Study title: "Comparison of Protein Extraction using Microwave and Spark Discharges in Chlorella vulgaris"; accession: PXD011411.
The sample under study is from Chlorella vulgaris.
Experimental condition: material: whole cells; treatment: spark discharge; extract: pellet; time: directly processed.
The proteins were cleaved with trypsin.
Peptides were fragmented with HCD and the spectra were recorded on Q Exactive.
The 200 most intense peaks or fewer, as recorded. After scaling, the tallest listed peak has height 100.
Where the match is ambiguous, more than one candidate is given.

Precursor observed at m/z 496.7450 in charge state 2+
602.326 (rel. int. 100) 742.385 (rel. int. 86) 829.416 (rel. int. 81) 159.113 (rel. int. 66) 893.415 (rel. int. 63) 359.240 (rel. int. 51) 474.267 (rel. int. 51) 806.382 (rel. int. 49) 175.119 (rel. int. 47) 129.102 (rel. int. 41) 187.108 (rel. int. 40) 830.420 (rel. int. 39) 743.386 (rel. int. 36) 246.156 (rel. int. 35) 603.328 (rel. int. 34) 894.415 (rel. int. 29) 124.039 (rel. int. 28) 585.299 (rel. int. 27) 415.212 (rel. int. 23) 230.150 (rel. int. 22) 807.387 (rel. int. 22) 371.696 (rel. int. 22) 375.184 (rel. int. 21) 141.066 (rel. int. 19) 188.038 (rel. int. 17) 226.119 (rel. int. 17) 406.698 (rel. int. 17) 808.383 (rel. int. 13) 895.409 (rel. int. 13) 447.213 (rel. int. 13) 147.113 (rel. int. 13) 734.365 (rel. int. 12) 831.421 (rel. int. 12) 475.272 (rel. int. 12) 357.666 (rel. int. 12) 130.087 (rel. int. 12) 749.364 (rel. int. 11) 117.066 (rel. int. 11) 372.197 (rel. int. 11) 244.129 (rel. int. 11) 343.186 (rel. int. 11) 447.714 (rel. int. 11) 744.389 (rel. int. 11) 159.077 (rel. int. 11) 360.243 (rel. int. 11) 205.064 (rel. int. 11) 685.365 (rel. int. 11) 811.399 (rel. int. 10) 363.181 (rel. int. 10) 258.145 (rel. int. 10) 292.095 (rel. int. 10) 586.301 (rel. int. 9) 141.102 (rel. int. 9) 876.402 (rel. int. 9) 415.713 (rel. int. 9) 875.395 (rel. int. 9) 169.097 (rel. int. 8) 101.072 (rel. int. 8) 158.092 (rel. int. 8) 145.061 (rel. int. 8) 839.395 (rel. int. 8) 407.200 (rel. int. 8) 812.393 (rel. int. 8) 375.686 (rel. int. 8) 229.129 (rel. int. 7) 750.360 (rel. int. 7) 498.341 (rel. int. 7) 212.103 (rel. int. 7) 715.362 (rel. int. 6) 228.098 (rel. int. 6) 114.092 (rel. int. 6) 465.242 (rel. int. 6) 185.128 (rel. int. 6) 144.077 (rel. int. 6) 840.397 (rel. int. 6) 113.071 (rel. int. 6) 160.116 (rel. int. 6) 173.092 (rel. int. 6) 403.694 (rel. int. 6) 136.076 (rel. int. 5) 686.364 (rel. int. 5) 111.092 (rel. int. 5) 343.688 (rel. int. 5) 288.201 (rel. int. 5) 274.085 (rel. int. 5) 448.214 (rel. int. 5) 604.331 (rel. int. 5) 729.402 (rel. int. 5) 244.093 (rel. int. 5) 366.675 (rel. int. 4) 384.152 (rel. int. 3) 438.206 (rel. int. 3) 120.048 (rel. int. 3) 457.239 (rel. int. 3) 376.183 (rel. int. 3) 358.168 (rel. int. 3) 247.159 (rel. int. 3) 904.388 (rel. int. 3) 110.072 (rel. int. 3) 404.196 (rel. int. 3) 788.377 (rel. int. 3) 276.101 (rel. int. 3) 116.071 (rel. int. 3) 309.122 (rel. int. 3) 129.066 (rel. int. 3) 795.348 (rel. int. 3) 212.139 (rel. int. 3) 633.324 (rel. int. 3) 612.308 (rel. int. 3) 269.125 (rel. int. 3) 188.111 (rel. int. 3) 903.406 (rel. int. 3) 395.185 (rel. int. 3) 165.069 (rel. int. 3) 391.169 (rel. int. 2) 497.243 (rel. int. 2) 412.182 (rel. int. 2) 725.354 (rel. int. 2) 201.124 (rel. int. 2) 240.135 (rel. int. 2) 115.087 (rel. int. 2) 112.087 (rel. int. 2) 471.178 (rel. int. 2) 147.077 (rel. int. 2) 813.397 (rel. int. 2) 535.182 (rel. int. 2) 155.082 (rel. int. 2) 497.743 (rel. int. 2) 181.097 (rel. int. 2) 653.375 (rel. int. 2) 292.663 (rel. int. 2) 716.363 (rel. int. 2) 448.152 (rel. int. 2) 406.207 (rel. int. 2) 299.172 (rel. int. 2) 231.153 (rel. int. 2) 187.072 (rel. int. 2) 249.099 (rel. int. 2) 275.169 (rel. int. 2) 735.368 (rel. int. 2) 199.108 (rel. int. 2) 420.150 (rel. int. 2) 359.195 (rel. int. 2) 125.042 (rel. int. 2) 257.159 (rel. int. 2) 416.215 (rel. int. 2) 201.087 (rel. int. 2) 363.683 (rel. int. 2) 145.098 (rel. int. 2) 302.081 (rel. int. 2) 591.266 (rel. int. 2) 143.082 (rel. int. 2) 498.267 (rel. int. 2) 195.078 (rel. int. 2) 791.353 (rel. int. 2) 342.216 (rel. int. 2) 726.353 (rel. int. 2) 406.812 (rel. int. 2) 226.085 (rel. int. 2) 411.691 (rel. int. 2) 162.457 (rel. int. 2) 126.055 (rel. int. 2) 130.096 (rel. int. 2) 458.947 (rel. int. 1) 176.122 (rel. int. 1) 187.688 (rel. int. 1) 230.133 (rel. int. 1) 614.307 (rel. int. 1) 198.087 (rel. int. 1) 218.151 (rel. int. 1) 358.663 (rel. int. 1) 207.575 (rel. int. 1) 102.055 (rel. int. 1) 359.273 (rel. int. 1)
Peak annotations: y1 at 175.119; y2 at 246.156; y3 at 359.240; y4 at 474.267; y5 at 602.326; y6 at 749.364; y6++ at 375.184; y7 at 806.382; y7++ at 403.694; y8 at 893.415; y8++ at 447.213; b2 at 187.108; b3 at 244.129; b4 at 391.169; y1-NH3 at 158.092; y2-NH3 at 229.129; y3-NH3 at 342.216; y4-NH3 at 457.239; y5-NH3 at 585.299; y5-H2O++ at 292.663; y6-CH4SO at 685.365; y6-CH4SO++ at 343.186; y6-NH3++ at 366.675; y7-CH4SO at 742.385; y7-H2O at 788.377; y7-CH4SO++ at 371.696; y7-NH3++ at 395.185; y8-CH4SO at 829.416; y8-CH4SO++ at 415.212; y8-H2O++ at 438.206; b2-H2O at 169.097; b3-H2O at 226.119; a2 at 159.113; int SG-CO at 117.066; int SG at 145.061; int IA at 185.128; int GM(ox) at 205.064; int QD at 244.093; int SGM(ox)-H2O at 274.085; int M(ox)Q at 276.101; int SGM(ox) at 292.095; int GM(ox)QD at 448.152; imm. Q at 101.072; imm. R-NH3 at 112.087; a2 13C at 160.116; y1 13C at 176.122; b2 13C at 188.111; y2-NH3 13C at 230.133; y2 13C at 247.159; y6-CH4SO++ 13C at 343.688; y3 13C at 360.243; y7-CH4SO++ 13C at 372.197; y6++ 13C at 375.686; y6++ 13C2 at 376.183; y7++ 13C at 404.196; y8-CH4SO++ 13C at 415.713; y8-CH4SO++ 13C2 at 416.215; y8++ 13C at 447.714; y8++ 13C2 at 448.214; y4 13C at 475.272; y5-NH3 13C at 586.301; y5 13C at 603.328; y5 13C2 at 604.331; y6-CH4SO 13C at 686.364; y7-CH4SO 13C at 743.386; y7-CH4SO 13C2 at 744.389; y7 13C at 807.387; y7 13C2 at 808.383; y8-CH4SO 13C at 830.420; y8-CH4SO 13C2 at 831.421; y8 13C at 894.415
Peptide: VSGM(ox)QDIAR
Confidence: 0.99
Mods: oxidation on M4 | Formula: C39H69N13O15S | Theoretical neutral mass: 991.4757 Da | Error: -0.2 ppm | Intensity explained: 71% | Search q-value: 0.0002 | Protein: Uncharacterized protein (D9Q98_008985, A0A9D4TGZ0) | Position in protein: 65-73 | Residues whose order the peaks leave open: none